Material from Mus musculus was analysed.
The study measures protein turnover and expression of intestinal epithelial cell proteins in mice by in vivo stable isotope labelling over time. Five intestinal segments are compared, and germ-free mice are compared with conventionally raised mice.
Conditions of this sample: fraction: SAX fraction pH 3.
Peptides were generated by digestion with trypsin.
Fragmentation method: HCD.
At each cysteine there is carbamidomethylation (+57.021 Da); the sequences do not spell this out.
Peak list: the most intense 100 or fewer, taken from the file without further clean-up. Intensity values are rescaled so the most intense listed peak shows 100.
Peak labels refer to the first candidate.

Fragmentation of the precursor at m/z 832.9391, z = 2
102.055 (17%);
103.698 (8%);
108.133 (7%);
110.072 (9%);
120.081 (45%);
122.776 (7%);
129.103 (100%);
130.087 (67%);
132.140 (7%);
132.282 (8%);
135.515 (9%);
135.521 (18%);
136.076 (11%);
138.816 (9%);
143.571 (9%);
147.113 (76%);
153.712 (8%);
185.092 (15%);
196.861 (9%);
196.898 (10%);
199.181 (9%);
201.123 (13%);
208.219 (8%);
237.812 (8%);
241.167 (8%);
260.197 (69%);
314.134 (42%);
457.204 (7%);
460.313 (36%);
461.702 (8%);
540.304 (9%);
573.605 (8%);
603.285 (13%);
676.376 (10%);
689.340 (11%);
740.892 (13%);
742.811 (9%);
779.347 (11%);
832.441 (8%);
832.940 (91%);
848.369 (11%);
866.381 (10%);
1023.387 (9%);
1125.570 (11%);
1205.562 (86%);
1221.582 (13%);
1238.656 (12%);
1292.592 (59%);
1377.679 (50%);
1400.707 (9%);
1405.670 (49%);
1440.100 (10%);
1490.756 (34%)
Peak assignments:
129.10	y1-H2O
832.94	p++
1205.56	b10
147.11	y1
260.20	y2
130.09	y1-NH3
1292.59	b11
1377.68	a12
1405.67	b12
314.13	b3
460.31	y4
102.06	immonium E
185.09	b2
740.89	y12++
603.29	b10++
201.12	internal-SL
1238.66	y10
136.08	immonium Y
1125.57	y9
676.38	y11++
540.30	b5
Likeliest peptide: SPELLARYCDSLLK (prob. 0.99)
Modified residues: only the fixed ones
Theoretical neutral mass: 1663.8603 Da
Mass error: +2.0 ppm
Share of listed intensity explained: 71%
Bonds covered: 8 of 13
Protein: Cullin-1 (Cul1, Q9WTX6)
Observed mass: 1663.864 Da